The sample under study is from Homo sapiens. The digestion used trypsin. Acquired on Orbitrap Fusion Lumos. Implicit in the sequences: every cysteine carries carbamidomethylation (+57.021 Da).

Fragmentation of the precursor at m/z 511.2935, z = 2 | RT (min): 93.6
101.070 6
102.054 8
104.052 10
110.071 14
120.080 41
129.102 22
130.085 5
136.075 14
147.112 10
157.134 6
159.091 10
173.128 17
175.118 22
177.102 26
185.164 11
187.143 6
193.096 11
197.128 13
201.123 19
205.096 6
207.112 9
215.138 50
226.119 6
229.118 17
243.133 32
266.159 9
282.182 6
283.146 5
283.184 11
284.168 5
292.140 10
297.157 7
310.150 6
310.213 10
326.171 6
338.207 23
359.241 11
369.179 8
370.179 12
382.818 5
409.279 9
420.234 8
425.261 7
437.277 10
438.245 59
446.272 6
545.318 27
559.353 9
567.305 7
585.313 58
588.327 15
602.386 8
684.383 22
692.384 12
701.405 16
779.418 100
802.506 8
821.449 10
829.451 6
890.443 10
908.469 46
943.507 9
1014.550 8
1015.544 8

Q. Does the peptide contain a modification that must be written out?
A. The answer is yes: cyclisation to pyroglutamate on the N-terminus.

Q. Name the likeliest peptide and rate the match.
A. [Gln->pyro-Glu]-QLLVFPGHK
Conf.: 99%
Other contenders: none close

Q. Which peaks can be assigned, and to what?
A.
ion	m/z
y4	438.245
y5	585.313
immonium F	120.080
b3	338.207
y1-H2O	129.102
y6	684.383
immonium H	110.071
a2	197.128
internal PGH	292.140
a3	310.213
y1	147.112
b4	437.277
a4	409.279
b2-H2O	207.112
y2-H2O	266.159
y4-H2O	420.234
immonium Q	101.070
y2	284.168
y1-NH3	130.085
Likely interfering peptide: LESFWALR/2 at m/z 511.27, with y1 175.118, b2 243.133, y3 359.241, y4 545.318, y5 692.384, y6 779.418